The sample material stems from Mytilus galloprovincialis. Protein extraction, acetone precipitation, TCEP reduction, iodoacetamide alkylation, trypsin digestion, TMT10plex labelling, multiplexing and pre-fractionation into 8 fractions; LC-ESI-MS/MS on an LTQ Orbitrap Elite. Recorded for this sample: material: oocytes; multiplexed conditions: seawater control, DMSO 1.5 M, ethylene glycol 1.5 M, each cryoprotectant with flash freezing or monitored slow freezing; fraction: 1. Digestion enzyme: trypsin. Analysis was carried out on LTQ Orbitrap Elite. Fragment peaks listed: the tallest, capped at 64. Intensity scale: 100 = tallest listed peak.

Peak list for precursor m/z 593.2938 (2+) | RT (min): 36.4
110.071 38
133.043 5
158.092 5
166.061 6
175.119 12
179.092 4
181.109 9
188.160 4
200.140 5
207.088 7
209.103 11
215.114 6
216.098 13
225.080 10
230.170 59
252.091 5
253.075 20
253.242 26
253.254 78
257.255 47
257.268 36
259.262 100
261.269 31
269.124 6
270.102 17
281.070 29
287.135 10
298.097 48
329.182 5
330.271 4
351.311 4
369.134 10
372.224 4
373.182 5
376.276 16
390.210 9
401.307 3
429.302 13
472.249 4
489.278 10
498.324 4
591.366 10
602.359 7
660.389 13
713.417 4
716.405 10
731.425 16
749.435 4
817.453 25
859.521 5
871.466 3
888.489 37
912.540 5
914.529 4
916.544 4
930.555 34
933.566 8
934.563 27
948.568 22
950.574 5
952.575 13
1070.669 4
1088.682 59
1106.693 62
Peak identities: 175.119 = y1; 390.210 = y4; 489.278 = y5; 602.359 = y6; 716.405 = y7; 817.453 = y8; 888.489 = y9; 298.097 = b2; 369.134 = b3; 158.092 = y1-NH3; 215.114 = y2-NH3; 373.182 = y4-NH3; 472.249 = y5-NH3; 871.466 = y9-NH3; 133.043 = a1; 270.102 = a2; 216.098 = internal GTG; 269.124 = internal ATN-H2O; 287.135 = internal ATN; 329.182 = internal TNI; 110.071 = immonium H
Leading candidate: C(+57.02)HATNIVGTGR, probability 99%
Calculated monoisotopic mass: 1184.5720 Da; Precursor mass error: +0.8 ppm; Intensity explained: 26%; Bonds covered: 7 of 10; Source protein: Hemicentin (MGAL_10B047027, A0A8B6FU41); Residues: 110-120; Measured neutral mass: 1184.573 Da; Order taken from the database: C1-H2, G8-G10